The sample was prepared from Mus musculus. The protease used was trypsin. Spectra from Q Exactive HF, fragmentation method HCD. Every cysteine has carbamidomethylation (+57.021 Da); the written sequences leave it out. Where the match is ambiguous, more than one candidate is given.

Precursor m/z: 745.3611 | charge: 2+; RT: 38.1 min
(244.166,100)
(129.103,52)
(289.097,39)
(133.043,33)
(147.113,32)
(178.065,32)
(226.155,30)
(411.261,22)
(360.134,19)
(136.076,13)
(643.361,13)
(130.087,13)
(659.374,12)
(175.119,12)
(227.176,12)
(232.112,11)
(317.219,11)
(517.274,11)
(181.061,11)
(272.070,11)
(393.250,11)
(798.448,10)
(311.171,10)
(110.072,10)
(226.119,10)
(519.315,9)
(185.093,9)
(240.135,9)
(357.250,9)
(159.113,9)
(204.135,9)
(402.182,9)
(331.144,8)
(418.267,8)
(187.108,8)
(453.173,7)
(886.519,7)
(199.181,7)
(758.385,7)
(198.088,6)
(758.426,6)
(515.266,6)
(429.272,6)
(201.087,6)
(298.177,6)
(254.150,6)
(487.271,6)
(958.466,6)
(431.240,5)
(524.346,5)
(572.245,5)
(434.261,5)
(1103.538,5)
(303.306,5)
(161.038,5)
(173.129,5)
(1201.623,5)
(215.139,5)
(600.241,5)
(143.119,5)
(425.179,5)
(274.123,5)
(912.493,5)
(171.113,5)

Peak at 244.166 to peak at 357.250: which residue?
A difference of 113.084 is observed; it matches leucine or isoleucine (L/I), residue mass 113.084.

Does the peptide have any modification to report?
No reportable modification.

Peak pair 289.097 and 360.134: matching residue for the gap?
The separation is 71.037, consistent with alanine (A) at residue mass 71.037.

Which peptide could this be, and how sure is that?
CQAEDKGACLLPK (very high, 99%)

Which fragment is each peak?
{"147.113": "y1 +K", "244.166": "y2 +P", "357.250": "y3 +L", "758.426": "y7", "886.519": "y8 +K", "1201.623": "y11 +AED", "289.097": "b2 +CQ", "360.134": "b3 +A", "129.103": "y1-18", "130.087": "y1-17", "226.155": "y2-18", "272.070": "b2-17", "133.043": "a1", "402.182": "int(GACL)"}

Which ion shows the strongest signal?
The peak at m/z 244.166 is the ion y2, which here means the last 2 residues (PK), charge 1+.

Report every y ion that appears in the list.
y1, y2, y3, y7, y8 and y11.

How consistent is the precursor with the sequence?
Since the calculated m/z is 745.3605, the error works out to +0.8 ppm.

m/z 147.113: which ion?
At m/z 147.113: y1, corresponding to the last residue (K), charge 1+.